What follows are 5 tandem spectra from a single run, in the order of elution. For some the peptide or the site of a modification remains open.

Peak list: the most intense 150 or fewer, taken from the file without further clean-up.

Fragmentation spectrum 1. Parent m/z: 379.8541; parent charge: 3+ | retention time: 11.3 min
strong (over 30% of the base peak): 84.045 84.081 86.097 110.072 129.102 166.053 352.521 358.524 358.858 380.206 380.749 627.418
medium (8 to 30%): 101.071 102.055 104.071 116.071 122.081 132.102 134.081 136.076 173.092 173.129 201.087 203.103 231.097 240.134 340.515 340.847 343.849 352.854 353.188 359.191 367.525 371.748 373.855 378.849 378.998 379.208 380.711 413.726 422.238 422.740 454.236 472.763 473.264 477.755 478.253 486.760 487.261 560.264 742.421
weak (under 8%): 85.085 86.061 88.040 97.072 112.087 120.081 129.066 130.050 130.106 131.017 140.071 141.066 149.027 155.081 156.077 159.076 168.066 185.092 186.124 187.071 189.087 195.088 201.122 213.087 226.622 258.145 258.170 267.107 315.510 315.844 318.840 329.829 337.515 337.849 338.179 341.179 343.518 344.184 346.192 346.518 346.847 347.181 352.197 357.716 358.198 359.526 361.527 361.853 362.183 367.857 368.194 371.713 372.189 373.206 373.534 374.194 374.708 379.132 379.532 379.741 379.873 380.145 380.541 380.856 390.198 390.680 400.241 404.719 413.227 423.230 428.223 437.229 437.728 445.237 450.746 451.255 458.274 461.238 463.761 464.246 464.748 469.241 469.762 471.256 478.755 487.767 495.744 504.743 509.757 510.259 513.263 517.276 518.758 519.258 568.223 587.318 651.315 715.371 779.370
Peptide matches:
  TEKQERTVM[Oxidation] (probable, 90%)
Bond coverage: 6 of 8
Protein's organism: Homo sapiens
Peak identities: 84.045 imm. E-H2O | 84.081 imm. K-NH3 | 85.085 imm. K-NH3 13C | 101.071 imm. Q | 102.055 imm. E | 112.087 imm. R-NH3 | 166.053 y1 | 201.122 y2-CH4SO | 203.103 a2 | 213.087 b2-H2O | 231.097 b2 | 358.524 precursor-CH4SO+++ | 358.858 precursor-CH4SO+++ 13C | 359.191 precursor-CH4SO+++ 13C2 | 359.526 precursor-CH4SO+++ 13C3 | 373.855 precursor-H2O+++ | 422.238 y7-CH4SO++ | 422.740 y7-CH4SO++ 13C | 428.223 b7-H2O++ | 437.229 b7++ | 437.728 b7++ 13C | 445.237 y7-H2O++ | 454.236 y7++ | 458.274 y4-CH4SO | 469.241 b4-H2O | 477.755 b8-H2O++ | 478.253 b8-H2O++ 13C | 478.755 b8-H2O++ 13C2 | 486.760 b8++ | 487.261 b8++ 13C | 487.767 b8++ 13C2 | 509.757 y8-H2O++ | 510.259 y8-H2O++ 13C | 518.758 y8++ | 519.258 y8++ 13C | 587.318 y5-CH4SO | 651.315 y5 | 715.371 y6-CH4SO | 779.370 y6

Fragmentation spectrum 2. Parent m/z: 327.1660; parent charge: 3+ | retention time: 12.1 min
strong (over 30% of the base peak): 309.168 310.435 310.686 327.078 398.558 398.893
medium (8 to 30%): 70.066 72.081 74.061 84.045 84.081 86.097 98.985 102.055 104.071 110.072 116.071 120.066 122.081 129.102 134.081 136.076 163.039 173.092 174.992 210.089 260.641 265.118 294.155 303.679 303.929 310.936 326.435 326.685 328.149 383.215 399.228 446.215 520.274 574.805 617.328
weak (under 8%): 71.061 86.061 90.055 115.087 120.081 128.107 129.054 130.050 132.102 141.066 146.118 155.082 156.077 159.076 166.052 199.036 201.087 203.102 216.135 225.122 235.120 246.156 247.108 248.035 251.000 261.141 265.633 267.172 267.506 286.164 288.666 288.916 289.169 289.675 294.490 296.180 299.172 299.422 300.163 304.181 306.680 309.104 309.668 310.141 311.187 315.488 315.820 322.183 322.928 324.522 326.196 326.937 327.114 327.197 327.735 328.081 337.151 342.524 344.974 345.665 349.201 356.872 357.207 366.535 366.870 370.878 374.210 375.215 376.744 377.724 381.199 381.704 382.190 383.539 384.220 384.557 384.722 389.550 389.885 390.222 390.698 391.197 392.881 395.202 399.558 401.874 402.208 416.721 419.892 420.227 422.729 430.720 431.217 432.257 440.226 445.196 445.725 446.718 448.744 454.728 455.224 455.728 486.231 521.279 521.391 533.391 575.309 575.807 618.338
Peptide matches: unknown

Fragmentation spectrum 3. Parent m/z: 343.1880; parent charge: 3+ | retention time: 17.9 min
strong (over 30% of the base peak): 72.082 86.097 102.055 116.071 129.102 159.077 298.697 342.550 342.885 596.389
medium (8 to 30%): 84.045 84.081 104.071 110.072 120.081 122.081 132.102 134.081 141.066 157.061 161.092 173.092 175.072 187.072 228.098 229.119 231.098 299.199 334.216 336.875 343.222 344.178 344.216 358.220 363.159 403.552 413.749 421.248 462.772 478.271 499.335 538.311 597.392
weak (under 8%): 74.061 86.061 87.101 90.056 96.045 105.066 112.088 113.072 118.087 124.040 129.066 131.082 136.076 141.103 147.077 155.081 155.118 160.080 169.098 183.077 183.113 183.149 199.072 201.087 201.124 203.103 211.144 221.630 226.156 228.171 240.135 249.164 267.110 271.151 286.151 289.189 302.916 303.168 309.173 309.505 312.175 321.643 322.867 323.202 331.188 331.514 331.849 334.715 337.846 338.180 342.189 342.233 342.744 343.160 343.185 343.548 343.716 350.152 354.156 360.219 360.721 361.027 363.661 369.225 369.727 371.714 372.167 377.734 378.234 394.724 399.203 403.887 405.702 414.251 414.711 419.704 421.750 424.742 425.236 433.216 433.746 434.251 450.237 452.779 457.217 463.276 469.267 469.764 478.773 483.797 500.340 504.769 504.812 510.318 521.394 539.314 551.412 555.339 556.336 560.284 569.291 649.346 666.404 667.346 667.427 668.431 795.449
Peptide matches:
  GESSAPPRKV (probable, 95%)
Bond coverage: 6 of 9
Protein's organism: Homo sapiens
Peak identities: 72.082 imm. V | 84.045 imm. E-H2O | 84.081 imm. K-NH3 | 102.055 imm. E | 112.088 imm. R-NH3 | 118.087 y1 | 159.077 a2 | 160.080 a2 13C | 187.072 b2 | 228.171 y2-H2O | 298.697 y5++ | 299.199 y5++ 13C | 334.216 y6++ | 334.715 y6++ 13C | 343.160 SSAP internal | 377.734 y7++ | 378.234 y7++ 13C | 421.248 y8++ | 421.750 y8++ 13C | 499.335 y4 | 500.340 y4 13C | 596.389 y5 | 597.392 y5 13C | 667.427 y6 | 668.431 y6 13C

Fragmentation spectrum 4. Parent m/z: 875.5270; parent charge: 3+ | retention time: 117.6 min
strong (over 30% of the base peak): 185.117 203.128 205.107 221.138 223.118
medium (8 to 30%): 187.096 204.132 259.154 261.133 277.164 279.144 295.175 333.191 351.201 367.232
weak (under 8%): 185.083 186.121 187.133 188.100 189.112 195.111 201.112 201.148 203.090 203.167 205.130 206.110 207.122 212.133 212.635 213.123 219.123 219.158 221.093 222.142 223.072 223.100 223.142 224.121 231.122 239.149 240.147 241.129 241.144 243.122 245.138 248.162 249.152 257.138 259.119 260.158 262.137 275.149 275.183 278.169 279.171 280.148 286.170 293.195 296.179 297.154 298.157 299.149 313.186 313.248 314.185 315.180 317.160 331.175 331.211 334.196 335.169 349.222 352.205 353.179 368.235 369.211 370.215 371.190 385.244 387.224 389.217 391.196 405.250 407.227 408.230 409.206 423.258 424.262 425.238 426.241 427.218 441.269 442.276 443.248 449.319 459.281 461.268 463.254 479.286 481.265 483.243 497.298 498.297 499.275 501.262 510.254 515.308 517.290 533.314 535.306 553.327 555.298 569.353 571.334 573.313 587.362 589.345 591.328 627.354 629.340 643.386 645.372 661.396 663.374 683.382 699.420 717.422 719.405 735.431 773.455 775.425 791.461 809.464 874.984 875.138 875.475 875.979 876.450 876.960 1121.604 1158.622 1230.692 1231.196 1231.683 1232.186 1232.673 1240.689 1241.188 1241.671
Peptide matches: no confident match

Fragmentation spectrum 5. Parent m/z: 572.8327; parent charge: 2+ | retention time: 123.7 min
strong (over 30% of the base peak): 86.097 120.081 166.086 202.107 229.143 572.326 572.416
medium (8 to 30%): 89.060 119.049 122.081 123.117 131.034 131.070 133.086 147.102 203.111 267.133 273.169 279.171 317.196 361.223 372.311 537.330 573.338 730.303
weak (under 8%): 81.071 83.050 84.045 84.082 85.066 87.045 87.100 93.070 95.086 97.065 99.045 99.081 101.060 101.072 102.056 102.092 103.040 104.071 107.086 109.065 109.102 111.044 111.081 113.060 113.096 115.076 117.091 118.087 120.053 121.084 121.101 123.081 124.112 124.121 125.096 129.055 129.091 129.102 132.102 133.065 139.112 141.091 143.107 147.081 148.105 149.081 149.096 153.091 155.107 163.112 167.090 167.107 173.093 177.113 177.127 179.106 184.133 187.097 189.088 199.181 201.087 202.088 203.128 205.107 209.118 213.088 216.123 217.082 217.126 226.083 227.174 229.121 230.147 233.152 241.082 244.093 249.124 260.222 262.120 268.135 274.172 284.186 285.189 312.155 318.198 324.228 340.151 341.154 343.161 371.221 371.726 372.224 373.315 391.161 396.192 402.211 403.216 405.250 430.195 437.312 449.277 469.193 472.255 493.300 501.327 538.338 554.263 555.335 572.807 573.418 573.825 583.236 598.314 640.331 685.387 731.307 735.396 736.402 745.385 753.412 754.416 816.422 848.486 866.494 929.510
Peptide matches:
  AEQTPILLLF (uncertain, 55%)
Peak identities: 84.045 imm. E-H2O | 86.097 imm. L/I | 87.100 imm. L/I 13C | 101.072 imm. Q | 102.056 imm. E | 120.081 imm. F | 121.084 imm. F 13C | 166.086 y1 | 167.090 y1 13C | 173.093 a2 | 201.087 b2 | 279.171 y2 | 324.228 PIL internal | 430.195 b4 | 437.312 PILL internal | 640.331 b6 | 753.412 b7 | 754.416 b7 13C | 848.486 b8-H2O | 866.494 b8

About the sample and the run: Taxon: Homo sapiens. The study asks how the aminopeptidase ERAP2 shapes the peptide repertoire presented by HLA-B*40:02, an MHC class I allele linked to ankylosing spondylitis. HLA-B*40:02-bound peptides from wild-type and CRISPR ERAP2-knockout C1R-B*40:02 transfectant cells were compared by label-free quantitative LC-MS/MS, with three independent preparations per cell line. Enzyme field: none; sample not digested. The instrument was Q Exactive, and the fragmentation method was HCD.